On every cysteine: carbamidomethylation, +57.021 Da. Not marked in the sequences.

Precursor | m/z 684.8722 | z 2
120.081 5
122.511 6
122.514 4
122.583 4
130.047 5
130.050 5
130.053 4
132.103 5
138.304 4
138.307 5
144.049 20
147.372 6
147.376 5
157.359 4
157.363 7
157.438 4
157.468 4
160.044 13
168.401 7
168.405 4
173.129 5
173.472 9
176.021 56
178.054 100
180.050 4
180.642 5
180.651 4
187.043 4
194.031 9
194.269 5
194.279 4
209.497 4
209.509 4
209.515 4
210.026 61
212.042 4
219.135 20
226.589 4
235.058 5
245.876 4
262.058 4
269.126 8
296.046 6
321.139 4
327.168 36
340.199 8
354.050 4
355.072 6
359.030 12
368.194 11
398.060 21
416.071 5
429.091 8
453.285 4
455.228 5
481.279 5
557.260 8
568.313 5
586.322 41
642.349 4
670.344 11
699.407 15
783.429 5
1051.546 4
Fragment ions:
132.103,y1
219.135,y2
557.260,b6
568.313,y7-H2O
586.322,y7
642.349,a7
670.344,b7
699.407,y8
783.429,b8
1051.546,b12
Peptide call: AAVEEGILPGGGVSL, fairly high, 90%
Molecular formula: C60H101N15O21 | Precursor mass error: +0.1 ppm | Bond coverage: 6 of 14 | Observed mass: 1367.730 Da | Termini: one end was not made by the enzyme

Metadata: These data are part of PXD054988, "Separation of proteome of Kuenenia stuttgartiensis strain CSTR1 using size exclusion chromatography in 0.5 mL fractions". Organism of origin: Candidatus Kuenenia stuttgartensis. Cell extract of the anammox bacterium Kuenenia stuttgartiensis strain CSTR1 was separated by size exclusion chromatography into 0.5 mL fractions. Each fraction and the crude extract were analysed by shotgun proteomics to map protein elution profiles. The sample: run type: fraction series; strain: CSTR1; material: cell extract; extract: size exclusion fraction F4 (0.5 mL); fraction: F4. enzyme=trypsin. Mass spectrometer: Orbitrap Fusion. Fragmentation method: HCD.